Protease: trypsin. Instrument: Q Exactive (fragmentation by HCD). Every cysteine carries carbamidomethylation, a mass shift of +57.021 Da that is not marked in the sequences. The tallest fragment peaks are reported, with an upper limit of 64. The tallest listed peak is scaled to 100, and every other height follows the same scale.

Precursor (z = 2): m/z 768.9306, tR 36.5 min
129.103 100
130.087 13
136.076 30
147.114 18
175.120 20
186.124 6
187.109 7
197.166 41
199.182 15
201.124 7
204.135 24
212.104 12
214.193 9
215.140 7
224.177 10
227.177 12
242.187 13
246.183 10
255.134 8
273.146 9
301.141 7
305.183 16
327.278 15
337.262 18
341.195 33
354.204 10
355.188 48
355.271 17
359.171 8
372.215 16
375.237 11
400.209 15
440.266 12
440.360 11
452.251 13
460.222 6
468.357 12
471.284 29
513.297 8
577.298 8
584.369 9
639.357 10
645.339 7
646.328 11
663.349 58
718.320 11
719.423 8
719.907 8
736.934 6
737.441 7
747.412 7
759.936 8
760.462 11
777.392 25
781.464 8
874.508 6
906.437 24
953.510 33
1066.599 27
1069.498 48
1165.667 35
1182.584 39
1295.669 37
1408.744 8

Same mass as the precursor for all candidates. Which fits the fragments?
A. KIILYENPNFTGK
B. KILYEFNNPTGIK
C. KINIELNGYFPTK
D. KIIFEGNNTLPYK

A. Matched b and y ions per candidate: 16 for A, 6 for B, 5 for C and 6 for D.

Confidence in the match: very high, 99%
Explained peaks: 129.103 = y1-H2O; 130.087 = y1-NH3; 136.076 = imm Y; 147.114 = y1; 186.124 = y2-H2O; 187.109 = y2-NH3; 199.182 = internal II-CO; 204.135 = y2; 212.104 = internal NP; 214.193 = a2; 224.177 = b2-H2O; 227.177 = internal II; 242.187 = b2; 305.183 = y3; 327.278 = a3; 337.262 = b3-H2O; 355.271 = b3; 359.171 = internal PNF; 440.360 = a4; 452.251 = y4; 460.222 = internal PNFT; 468.357 = b4; 645.339 = y6-H2O; 646.328 = y6-NH3; 663.349 = y6; 760.462 = b6; 777.392 = y7; 874.508 = b7; 906.437 = y8; 1069.498 = y9; 1182.584 = y10; 1295.669 = y11; 1408.744 = y12